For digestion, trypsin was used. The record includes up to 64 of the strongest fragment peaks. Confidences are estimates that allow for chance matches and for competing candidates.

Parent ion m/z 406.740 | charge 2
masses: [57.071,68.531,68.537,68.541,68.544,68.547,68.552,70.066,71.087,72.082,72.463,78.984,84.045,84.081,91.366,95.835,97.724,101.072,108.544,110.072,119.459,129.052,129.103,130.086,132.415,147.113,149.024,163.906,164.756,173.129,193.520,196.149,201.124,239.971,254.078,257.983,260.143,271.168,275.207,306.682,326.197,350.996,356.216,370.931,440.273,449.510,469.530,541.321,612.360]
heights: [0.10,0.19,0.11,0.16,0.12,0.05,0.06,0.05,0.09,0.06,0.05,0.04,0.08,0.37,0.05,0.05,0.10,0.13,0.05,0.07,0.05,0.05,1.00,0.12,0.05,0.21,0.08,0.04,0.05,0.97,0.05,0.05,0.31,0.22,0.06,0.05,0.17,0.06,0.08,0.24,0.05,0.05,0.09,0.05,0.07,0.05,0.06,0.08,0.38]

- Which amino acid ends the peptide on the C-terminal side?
  Residue: lysine (K).

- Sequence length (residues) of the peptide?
  The peptide is 7 residues long.

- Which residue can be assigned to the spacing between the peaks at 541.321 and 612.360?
  The gap amounts to 71.039; the matching residue is alanine (A) at residue mass 71.037.

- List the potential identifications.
  TVATHRK
Estimated probability: 99%

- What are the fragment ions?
  y1	147.113
y3	440.273
y4	541.321
y4^2	271.168
y5	612.360
y5^2	306.682
y6^2	356.216
b2	201.124
y1-18	129.103
y1-17	130.086
a2	173.129
imm V	72.082
imm K-17	84.081
imm H	110.072